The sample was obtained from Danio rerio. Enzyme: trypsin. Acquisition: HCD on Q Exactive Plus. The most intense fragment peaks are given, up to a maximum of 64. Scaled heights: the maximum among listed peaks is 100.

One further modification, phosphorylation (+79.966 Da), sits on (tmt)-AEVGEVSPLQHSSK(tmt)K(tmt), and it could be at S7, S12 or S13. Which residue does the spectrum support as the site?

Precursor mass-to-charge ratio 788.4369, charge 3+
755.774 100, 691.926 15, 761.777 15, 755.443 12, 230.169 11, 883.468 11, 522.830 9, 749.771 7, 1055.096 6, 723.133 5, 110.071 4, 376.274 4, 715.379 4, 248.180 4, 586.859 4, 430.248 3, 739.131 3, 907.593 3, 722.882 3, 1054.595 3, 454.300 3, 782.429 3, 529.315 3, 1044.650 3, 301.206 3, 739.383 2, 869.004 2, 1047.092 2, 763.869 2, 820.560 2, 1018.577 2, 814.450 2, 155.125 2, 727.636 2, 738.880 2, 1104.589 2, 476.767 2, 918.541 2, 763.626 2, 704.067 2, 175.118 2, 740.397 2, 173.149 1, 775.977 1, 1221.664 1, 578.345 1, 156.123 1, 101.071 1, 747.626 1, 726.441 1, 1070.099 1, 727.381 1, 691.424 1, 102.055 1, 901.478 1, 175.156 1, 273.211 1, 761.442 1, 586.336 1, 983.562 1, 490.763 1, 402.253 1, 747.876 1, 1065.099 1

A modification at S7 accounts for y5(2+) at 522.830, y6(2+) at 586.859 and y8(2+) at 691.926, whereas one at S12 does not. y5(2+) at 522.830, y6(2+) at 586.859 and y8(2+) at 691.926: consistent with S7, not with S13. The site is S7, that is, (tmt)-AEVGEVS(ph)PLQHSSK(tmt)K(tmt).

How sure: 99%
Fragment annotation:
ion	m/z
y1 +K(tmt)	376.274
y3 +SK(tmt)	820.560
y4 +S	907.593
y4(2+)	454.300
y5 +H	1044.650
y5(2+)	522.830
y6(2+) +Q	586.859
y8(2+) +PL	691.926
b1 +(tmt)-A	301.206
b2 +E	430.248
b3 +V	529.315
b4 +G	586.336
b5 +E	715.379
b6 +V	814.450
y6-17(2+)	578.345
y9-98(2+)	726.441
y10-98(2+)	775.977
y12-98(2+)	869.004
y13-98(2+)	918.541
b7-98	883.468
b10-98	1221.664
a1	273.211
a2	402.253
p-98(3+)	755.774
p-18(3+)	782.429
immonium Q	101.071
immonium E	102.055
immonium H	110.071
tag ion	230.169